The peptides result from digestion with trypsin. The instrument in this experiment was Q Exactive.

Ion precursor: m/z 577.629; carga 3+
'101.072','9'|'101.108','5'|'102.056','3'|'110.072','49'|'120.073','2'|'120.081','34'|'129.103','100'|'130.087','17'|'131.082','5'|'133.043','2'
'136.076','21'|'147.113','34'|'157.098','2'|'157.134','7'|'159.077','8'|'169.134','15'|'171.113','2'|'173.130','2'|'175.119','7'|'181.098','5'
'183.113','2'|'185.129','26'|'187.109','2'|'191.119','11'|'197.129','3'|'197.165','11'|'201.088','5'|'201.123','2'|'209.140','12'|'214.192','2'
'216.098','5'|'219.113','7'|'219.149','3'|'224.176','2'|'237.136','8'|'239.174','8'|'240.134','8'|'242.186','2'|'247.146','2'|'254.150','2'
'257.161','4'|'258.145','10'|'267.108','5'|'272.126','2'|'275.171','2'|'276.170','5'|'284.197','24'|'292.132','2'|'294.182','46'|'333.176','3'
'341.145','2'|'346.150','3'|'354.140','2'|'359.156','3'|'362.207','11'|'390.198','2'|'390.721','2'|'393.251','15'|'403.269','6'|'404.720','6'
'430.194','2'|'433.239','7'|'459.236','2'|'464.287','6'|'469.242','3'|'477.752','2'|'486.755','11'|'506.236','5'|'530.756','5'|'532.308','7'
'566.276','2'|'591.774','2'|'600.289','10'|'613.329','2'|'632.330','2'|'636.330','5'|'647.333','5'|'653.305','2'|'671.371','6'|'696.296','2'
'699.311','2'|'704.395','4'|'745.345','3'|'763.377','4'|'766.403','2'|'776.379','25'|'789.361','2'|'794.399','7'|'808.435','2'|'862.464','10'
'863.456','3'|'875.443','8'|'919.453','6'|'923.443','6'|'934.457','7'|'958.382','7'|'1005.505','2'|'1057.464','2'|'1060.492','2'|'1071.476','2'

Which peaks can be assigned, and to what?
m/z 147.113: y1
m/z 275.171: y2
m/z 362.207: y3
m/z 433.239: y4
m/z 532.308: y5
m/z 647.333: y6
m/z 794.399: y7
m/z 923.443: y8
m/z 1060.492: y9
m/z 530.756: y9++
m/z 566.276: y10++
m/z 745.345: y14++
m/z 242.186: b2
m/z 671.371: b7
m/z 808.435: b8
m/z 404.720: b8++
m/z 469.242: b9++
m/z 600.289: b11++
m/z 129.103: y1-H2O
m/z 130.087: y1-NH3
m/z 257.161: y2-H2O
m/z 258.145: y2-NH3
m/z 776.379: y7-H2O
m/z 224.176: b2-H2O
m/z 919.453: b9-H2O
m/z 591.774: b11-NH3++
m/z 101.108: a1
m/z 214.192: a2
m/z 272.126: int. AEA
m/z 359.156: int. SAEA
m/z 101.072: immonium Q
m/z 102.056: immonium E
m/z 110.072: immonium H
m/z 120.081: immonium F

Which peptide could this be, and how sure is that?
  KLSAEAAHEFDVASQK	confident, 99%

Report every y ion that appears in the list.
y1, y2, y3, y4, y5, y6, y7, y8, y9, y10 and y14.